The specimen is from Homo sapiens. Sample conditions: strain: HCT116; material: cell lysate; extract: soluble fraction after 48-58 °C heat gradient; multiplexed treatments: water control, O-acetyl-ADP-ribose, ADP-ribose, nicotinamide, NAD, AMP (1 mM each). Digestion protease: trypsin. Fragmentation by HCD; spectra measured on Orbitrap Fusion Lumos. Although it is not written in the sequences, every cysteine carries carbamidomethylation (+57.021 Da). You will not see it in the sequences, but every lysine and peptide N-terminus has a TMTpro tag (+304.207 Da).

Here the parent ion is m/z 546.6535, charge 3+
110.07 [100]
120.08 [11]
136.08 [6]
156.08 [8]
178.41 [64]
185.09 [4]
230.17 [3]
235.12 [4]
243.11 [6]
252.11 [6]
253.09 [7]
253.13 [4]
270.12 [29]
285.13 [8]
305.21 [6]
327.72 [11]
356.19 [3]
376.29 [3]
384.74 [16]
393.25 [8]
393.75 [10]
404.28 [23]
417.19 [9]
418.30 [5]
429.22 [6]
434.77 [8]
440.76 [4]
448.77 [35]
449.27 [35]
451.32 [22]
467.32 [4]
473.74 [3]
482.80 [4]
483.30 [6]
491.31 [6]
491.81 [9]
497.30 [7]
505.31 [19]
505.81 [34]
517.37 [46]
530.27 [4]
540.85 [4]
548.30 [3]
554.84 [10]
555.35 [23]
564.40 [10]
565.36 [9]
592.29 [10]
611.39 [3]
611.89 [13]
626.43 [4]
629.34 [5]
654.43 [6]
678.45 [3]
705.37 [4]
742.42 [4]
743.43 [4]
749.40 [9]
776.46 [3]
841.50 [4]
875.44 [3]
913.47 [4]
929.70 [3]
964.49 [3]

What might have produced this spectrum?
#1 VLHNQLVLFHN (0.99)

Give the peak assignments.
110.07 is imm. H | 120.08 is imm. F | 243.11 is internal NQ | 252.11 is y2-H2O | 253.09 is y2-NH3 | 270.12 is y2 | 285.13 is internal FH | 305.21 is whole tag | 327.72 is b3^2 | 356.19 is internal NQL | 376.29 is a1 | 384.74 is b4^2 | 404.28 is b1 | 417.19 is y3 | 448.77 is b5^2 | 449.27 is b5^2 M+1 | 505.31 is b6^2 | 517.37 is b2 | 530.27 is y4 | 554.84 is b7^2 | 611.39 is b8^2 | 626.43 is a3 | 629.34 is y5 | 654.43 is b3 | 742.42 is y6

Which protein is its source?
Arfaptin-1 (ARFIP1, P53367), residues 325 to 335.

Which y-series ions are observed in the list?
y2, y3, y4, y5 and y6.

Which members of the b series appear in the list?
b1, b2, b3, b4, b5, b6, b7 and b8.

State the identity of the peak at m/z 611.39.
For m/z 611.39, the assignment is b8^2: the first 8 residues (VLHNQLVL), charge 2+.